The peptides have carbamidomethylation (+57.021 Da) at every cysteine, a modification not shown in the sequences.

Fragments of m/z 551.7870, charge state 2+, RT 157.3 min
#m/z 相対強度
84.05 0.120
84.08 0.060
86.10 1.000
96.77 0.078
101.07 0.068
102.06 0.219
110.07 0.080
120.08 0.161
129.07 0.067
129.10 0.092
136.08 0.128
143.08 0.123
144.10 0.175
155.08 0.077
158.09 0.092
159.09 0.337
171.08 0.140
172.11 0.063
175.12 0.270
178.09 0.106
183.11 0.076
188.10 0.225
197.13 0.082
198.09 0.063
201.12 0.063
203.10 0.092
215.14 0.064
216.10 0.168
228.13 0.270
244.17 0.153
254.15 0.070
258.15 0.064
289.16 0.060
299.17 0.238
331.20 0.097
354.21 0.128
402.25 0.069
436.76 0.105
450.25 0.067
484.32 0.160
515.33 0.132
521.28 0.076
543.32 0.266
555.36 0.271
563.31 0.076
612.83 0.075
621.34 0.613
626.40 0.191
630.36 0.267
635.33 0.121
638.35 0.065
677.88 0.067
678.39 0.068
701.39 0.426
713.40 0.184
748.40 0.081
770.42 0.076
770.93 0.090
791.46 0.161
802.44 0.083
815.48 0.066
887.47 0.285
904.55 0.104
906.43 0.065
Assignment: NTWADILNR 0.70; NTWADIINR 0.25
Precursor neutral mass: 1101.559 Da
Fragment annotation, assuming the first: 86.10 -> imm(L/I) | 158.09 -> y1-NH3 | 159.09 -> imm(W) | 175.12 -> y1 | 188.10 -> a2 | 198.09 -> b2-H2O | 216.10 -> b2 | 289.16 -> y2 | 402.25 -> y3 | 515.33 -> y4 | 630.36 -> y5 | 701.39 -> y6 | 887.47 -> y7

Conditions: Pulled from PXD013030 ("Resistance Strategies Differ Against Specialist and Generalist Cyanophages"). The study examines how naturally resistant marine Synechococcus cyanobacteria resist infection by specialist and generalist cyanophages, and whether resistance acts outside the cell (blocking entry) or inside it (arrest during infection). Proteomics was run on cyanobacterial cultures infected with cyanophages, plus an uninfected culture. The sample: organism: Synechococcus; treatment: cyanophage infection. Protease: trypsin. Run on Q Exactive, fragmented with HCD.